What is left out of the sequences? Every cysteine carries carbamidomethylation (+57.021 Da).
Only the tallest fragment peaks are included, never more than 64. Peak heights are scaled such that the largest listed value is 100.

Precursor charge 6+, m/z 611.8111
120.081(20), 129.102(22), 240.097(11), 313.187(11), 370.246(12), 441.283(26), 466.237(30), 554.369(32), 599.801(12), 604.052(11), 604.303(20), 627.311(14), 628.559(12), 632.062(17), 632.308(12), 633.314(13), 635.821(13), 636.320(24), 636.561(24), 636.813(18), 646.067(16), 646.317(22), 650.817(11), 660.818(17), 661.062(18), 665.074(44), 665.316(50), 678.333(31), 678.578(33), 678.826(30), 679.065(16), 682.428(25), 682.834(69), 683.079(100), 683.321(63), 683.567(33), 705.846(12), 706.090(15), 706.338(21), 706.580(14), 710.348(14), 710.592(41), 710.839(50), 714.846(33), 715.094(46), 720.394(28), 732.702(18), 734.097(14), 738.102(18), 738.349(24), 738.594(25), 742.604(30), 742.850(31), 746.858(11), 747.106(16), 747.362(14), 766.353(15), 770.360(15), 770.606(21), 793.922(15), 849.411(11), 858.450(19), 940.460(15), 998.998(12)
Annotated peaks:
- y7²⁺, 466.24
- b3, 370.25
- b4, 441.28
- b5, 554.37
- b6, 682.43
- y10-H2O²⁺, 635.82
Candidate: KIQALQQQADEAEDRAQGLQRELDGERERRE
Match confidence: tentative, 60%
Alternative assignments: something else [tentative, 40%]

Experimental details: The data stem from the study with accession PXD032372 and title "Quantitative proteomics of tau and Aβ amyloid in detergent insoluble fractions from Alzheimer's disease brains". The sample is from Homo sapiens. Experimental condition: material: frontal cortex; clinical group: Alzheimer's disease. Digestion enzyme: Lys-N. Fragmentation: HCD; instrument: Orbitrap Eclipse.